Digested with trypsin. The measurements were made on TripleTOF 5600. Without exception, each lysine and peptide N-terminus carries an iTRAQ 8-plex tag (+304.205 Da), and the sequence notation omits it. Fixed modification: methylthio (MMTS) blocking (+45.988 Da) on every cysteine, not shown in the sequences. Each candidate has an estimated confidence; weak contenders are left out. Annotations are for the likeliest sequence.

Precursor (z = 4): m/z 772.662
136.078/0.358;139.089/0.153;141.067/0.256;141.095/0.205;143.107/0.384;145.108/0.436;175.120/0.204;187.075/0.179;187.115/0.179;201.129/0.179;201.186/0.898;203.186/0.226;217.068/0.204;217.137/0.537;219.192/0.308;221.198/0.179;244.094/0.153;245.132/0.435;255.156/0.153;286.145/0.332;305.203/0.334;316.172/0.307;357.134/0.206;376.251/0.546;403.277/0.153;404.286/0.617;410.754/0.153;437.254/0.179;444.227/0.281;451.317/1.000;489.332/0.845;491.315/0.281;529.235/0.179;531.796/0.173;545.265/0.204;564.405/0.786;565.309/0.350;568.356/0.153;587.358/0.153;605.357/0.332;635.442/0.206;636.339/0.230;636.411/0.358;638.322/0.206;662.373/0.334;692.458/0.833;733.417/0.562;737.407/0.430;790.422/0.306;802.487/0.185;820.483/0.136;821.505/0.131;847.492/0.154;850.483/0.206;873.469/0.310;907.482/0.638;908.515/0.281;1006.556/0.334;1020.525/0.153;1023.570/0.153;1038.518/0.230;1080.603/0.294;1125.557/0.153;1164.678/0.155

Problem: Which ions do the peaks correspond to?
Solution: 451.32 y(1), 564.41 y(2), 635.44 y(3), 692.46 y(4), 404.29 b(1), 491.32 b(2), 605.36 b(3), 662.37 b(4), 733.42 b(5), 790.42 b(6), 1038.52 b(8), 1125.56 b(9), 873.47 b(7)-H2O, 1020.53 b(8)-H2O, 444.23 int. PFAQ

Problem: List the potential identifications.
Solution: VSNGAGTM[+15.9949]SVSLVADENPFAQGALK [0.99]

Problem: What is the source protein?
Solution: Gelsolin (GSN, P06396), residues 303 to 327.

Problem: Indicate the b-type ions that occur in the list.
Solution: b1, b2, b3, b4, b5, b6, b8 and b9.